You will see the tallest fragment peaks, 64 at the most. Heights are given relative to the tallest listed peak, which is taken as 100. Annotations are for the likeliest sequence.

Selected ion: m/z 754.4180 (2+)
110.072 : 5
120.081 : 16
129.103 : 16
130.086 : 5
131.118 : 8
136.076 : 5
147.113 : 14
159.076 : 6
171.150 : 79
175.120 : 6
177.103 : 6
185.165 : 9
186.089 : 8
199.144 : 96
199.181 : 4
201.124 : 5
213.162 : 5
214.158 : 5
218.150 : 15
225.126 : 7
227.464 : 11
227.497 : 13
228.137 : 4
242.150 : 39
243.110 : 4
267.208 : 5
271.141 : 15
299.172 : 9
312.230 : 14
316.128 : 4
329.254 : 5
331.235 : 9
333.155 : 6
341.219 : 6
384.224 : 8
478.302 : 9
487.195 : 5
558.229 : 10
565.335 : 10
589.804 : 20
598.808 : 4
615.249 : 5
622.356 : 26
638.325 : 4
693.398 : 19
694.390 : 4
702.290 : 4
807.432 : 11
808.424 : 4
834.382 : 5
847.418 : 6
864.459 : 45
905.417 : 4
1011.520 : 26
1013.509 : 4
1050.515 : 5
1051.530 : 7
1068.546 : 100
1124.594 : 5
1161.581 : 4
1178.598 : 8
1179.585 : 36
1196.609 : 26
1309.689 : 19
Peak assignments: 147.113 is y1 +K, 218.150 is y2 +A, 331.235 is y3 +L, 478.302 is y4 +F, 565.335 is y5 +S, 622.356 is y6 +G, 693.398 is y7 +A, 807.432 is y8 +N, 864.459 is y9 +G, 1011.520 is y10 +F, 1068.546 is y11 +G, 1196.609 is y12 +Q, 598.808 is y12^2, 1309.689 is y13 +I, 199.144 is b2 +VV, 312.230 is b3 +I, 129.103 is y1-H2O, 130.086 is y1-NH3, 201.124 is y2-NH3, 1051.530 is y11-NH3, 1178.598 is y12-H2O, 1179.585 is y12-NH3, 589.804 is y12-H2O^2, 1013.509 is b11-NH3, 171.150 is a2, 185.165 is VI-CO internal, 186.089 is QG internal, 213.162 is VI internal, 242.150 is IQ internal, 243.110 is GNA internal, 299.172 is IQG internal, 333.155 is QGF internal, 341.219 is VIQ internal, 120.081 is imm F
Interpretation: VVIQGFGNAGSFLAK, probability 99%
Calculated monoisotopic mass: 1506.8195 Da | Matched intensity: 80% | Observed mass: 1506.821 Da | Order taken from the database: none

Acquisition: Protease used: trypsin. Recorded with HCD fragmentation (instrument: Q Exactive HF).